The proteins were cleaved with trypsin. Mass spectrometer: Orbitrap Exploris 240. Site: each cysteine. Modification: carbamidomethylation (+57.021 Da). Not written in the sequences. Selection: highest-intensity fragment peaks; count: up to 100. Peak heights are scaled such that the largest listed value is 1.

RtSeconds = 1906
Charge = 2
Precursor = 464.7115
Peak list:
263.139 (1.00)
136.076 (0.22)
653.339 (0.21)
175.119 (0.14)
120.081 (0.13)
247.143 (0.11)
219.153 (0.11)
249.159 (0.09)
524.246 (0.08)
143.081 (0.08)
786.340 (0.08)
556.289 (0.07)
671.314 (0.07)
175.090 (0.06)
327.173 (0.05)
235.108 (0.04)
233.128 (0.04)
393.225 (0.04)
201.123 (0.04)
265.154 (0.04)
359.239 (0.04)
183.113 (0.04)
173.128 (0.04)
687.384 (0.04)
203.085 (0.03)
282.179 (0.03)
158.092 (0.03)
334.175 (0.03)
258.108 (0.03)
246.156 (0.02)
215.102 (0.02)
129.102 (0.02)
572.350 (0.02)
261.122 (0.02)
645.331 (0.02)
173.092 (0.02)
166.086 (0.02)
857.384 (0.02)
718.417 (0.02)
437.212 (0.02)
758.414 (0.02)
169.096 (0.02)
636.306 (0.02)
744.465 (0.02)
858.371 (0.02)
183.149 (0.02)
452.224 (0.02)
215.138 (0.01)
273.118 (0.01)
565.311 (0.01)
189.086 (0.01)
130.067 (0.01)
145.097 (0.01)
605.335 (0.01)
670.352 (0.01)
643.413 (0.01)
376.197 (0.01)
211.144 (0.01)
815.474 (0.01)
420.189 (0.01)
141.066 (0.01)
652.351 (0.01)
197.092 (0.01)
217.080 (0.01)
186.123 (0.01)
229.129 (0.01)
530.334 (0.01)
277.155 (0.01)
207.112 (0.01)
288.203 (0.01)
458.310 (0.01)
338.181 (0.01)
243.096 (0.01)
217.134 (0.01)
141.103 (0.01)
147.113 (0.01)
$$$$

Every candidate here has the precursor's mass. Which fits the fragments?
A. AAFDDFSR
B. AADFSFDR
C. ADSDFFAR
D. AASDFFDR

AADFSFDR, choice B. Totals of matched b and y ions: 5 for A, 8 for B, 4 for C and 5 for D.

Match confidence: 99%
Labelled peaks:
* 175.119 = y1 +R
* 437.212 = y3 +FD
* 524.246 = y4 +S
* 671.314 = y5 +F
* 786.340 = y6 +D
* 857.384 = y7 +A
* 143.081 = b2 +AA
* 258.108 = b3 +D
* 158.092 = y1-NH3
* 273.118 = y2-NH3
* 420.189 = y3-NH3
* 120.081 = Imm-F